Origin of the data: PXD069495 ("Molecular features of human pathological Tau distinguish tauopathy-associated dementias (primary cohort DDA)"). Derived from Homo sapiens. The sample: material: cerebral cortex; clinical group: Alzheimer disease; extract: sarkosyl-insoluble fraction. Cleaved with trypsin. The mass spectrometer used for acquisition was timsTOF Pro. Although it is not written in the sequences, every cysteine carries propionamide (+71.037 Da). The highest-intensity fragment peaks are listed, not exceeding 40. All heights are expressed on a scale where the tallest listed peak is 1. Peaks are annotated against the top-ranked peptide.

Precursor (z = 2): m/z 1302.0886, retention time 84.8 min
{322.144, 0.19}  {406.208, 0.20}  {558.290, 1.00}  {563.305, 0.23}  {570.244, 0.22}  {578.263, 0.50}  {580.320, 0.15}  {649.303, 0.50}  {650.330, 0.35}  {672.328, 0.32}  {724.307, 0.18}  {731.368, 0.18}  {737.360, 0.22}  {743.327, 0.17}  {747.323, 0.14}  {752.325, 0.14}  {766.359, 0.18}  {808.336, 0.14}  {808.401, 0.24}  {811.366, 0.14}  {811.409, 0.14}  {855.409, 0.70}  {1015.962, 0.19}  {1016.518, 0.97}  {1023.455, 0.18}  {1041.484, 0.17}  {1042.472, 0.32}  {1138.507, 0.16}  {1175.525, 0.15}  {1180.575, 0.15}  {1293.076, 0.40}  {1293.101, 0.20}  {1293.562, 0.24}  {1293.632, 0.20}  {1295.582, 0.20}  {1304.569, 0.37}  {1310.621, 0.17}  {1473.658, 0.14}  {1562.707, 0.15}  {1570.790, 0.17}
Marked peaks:
y5 558.290
y6 +N 672.328
y13 1562.707
b4 570.244
b7 +TAI 855.409
b9 +GE 1041.484
b10 +P 1138.507
b6-H2O 724.307
b9-H2O 1023.455
prec-H2O^2+ 1293.076
prec-NH3^2+ 1293.562
int(IDWY) 578.263
Candidate peptides:
  FFTCTAIGEPESIDWYNPQGEK, high, 90%
Calculated monoisotopic mass: 2602.1686 Da | Source protein: Neural cell adhesion molecule 2 (NCAM2, O15394) | Residues: 39-60 | Taxon: Homo sapiens | Neutral mass: 2602.163 Da | Order not shown by the fragments: F1-C4, T5-I7, G8-E9, E11-Y16, P18-K22